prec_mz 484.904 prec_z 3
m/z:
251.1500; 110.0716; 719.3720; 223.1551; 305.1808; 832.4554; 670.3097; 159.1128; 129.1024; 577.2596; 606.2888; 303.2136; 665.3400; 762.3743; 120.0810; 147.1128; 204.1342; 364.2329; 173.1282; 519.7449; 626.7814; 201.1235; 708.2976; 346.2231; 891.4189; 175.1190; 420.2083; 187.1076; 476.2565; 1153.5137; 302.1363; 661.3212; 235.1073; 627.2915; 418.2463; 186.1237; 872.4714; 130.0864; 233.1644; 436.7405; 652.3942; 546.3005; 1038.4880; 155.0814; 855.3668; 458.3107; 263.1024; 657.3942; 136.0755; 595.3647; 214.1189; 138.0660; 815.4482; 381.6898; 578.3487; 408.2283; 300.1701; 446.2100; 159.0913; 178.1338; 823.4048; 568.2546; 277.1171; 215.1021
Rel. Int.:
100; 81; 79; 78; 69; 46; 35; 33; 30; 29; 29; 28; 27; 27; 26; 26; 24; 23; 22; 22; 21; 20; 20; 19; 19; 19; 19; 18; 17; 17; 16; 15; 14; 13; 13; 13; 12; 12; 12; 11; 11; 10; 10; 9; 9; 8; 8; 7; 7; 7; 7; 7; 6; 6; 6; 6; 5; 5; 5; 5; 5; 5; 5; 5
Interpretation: ISVDFETDQDKR 0.99
PTMs: none
Chemical formula: C61H97N17O24
Intensity explained: 26%
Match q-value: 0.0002
Source protein: Neurochondrin-like protein (PSYICH_LOCUS10951, A0A9P0GHT7)
Protein positions: 197-208
Taxon: Psylliodes chrysocephalus
Neutral mass: 1451.690 Da
Marked peaks: F immonium (120.0810), a(2) (173.1282), y(1) (175.1190), b(2) (201.1235), SVD internal (302.1363), y(2) (303.2136), y(6)^2+ (381.6898), y(3) (418.2463), y(7)^2+ (446.2100), y(8)^2+ (519.7449), y(4) (546.3005), y(9)-18^2+ (568.2546), y(9)^2+ (577.2596), y(5) (661.3212), y(11)^2+ (670.3097), y(6) (762.3743), y(7) (891.4189), y(8) (1038.4880), y(9) (1153.5137)

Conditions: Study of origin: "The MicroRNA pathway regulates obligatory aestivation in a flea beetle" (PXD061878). The material is from Psylliodes chrysocephalus. Sample conditions: material: whole body, adult females (pool of 4). The sample was digested using trypsin. How were the spectra acquired? On Q Exactive, using HCD.